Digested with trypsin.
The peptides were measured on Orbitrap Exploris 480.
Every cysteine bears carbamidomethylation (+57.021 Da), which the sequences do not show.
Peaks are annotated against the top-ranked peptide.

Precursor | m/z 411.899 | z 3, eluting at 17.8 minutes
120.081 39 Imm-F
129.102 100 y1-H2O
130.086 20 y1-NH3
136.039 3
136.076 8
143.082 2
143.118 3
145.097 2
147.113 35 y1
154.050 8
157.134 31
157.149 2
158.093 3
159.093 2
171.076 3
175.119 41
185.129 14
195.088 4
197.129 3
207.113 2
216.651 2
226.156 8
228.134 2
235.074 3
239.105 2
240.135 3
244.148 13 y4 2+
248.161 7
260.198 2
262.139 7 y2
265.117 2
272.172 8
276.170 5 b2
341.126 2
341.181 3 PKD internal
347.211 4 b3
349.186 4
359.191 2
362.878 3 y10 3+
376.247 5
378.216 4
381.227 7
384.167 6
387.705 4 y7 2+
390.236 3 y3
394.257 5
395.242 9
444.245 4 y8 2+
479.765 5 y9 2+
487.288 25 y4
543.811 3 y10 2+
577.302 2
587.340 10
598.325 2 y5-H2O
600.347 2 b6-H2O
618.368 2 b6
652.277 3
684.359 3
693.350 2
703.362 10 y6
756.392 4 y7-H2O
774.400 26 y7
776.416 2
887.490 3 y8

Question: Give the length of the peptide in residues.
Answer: Number of residues: 11.

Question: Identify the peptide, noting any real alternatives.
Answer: FKAIASEPKDK 99%